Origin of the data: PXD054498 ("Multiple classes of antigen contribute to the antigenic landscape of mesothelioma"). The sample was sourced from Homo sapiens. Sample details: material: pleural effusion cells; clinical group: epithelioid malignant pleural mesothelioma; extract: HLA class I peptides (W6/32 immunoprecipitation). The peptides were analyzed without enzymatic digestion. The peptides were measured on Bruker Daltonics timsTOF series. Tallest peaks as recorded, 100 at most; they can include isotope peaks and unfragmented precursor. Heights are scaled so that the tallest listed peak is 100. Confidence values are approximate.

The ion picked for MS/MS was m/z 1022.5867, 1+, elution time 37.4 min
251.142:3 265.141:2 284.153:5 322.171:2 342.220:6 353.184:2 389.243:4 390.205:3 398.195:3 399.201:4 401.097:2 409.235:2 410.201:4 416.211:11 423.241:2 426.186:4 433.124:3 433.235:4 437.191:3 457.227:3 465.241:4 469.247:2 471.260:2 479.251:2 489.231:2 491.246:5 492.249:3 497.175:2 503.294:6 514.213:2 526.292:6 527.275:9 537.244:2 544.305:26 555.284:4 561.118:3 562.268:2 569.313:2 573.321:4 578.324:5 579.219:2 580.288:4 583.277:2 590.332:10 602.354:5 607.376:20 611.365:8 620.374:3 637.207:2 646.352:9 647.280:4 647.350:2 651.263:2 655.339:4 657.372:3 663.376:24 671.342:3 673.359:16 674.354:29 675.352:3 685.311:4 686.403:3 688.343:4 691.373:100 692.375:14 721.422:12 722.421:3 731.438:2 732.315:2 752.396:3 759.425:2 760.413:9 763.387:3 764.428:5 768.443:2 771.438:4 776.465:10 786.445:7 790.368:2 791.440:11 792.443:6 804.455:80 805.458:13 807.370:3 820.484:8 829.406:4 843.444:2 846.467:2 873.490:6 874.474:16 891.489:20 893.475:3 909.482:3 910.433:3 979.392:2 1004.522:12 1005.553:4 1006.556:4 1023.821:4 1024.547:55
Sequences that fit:
  TTVNKFLSL, 0.99
Formula: C47H79N11O14; Backbone bonds with an ion: 7 of 8; Protein: U3 small nucleolar RNA-associated protein NOL7 (NOL7, Q9UMY1); Measured neutral mass: 1021.579 Da; Order not fixed by the main ion series: none
Interpreted peaks: int(NKF) at 390.21 | b(4) at 416.21 | int(NKFL) at 503.29 | b(5)-H2O at 526.29 | b(5)-NH3 at 527.28 | b(5) at 544.31 | y(5) at 607.38 | a(6) at 663.38 | b(6)-H2O at 673.36 | b(6) at 691.37 | b(6) M+1 at 692.38 | y(6) at 721.42 | y(6) M+1 at 722.42 | a(7) at 776.47 | b(7)-H2O at 786.45 | b(7) at 804.46 | b(7) M+1 at 805.46 | y(7) at 820.48 | b(8) at 891.49 | prec-NH3 at 1005.55 | prec-NH3 M+1 at 1006.56